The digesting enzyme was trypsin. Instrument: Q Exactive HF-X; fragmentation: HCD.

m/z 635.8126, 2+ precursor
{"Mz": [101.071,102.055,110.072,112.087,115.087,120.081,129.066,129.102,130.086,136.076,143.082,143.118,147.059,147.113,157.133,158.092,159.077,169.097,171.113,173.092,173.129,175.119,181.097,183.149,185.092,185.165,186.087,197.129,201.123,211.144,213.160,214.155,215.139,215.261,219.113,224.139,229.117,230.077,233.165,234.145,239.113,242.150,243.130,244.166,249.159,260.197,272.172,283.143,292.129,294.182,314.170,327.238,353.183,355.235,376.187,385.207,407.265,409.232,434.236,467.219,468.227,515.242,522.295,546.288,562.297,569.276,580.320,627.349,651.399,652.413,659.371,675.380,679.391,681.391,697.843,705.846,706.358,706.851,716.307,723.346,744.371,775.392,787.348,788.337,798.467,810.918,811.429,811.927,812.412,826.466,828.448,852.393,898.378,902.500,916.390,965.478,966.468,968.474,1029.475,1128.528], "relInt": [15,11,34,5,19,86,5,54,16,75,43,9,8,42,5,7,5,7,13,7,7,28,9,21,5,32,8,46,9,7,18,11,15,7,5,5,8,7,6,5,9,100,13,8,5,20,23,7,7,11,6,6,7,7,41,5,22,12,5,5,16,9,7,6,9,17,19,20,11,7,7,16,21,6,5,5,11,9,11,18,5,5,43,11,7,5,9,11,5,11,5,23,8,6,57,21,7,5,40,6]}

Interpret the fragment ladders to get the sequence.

At charge 2+, a precursor m/z of 635.8126 gives a neutral mass of 1269.611 Da.

The y series goes from the C-terminus, and its starting value is water plus a proton (19.018):
y1 147.113: +128.095 = K
y2 294.182: +147.069 = F
y ion 468.227: +174.045 = a gap consistent with S + S
y ion 569.276: +101.049 = T
y ion 716.307: +147.031 = M(+15.99)
y ion 787.348: +71.041 = A
y ion 916.390: +129.042 = E
y ion 1029.475: +113.085 = L/I
Step from the last y ion to MH+: 241.14 = a gap that could be L/I + Q

b fragments, read from the N-terminus, starting with one proton (1.007):
b2 143.082: +142.075 = a gap consistent with A + A
b3 242.150: +99.068 = V
b4 355.235: +113.085 = L/I

Sequence with mass gaps: (142.075 Da)VLEAM(ox)T(174.045 Da)FK. Each L may be isoleucine.

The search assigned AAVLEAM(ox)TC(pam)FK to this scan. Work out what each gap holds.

Gap 142.075 -> AA (142.074)
Gap 174.045 -> C(pam) (174.046)
Its calculated mass is 1269.610 Da, and the precursor gives 1269.611.

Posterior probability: 90%
Interpreted peaks:
* 102.055 = immonium E
* 115.087 = a2
* 120.081 = immonium F
* 129.102 = y1-H2O
* 130.086 = y1-NH3
* 143.082 = b2
* 147.113 = y1
* 214.155 = a3
* 224.139 = b3-H2O
* 242.150 = b3
* 294.182 = y2
* 314.170 = int(LEA)
* 327.238 = a4
* 355.235 = b4
* 468.227 = y3
* 515.242 = y8++
* 569.276 = y4
* 716.307 = y5
* 723.346 = y6-CH4SO
* 787.348 = y6
* 852.393 = y7-CH4SO
* 898.378 = y7-H2O
* 916.390 = y7
* 965.478 = y8-CH4SO
* 1029.475 = y8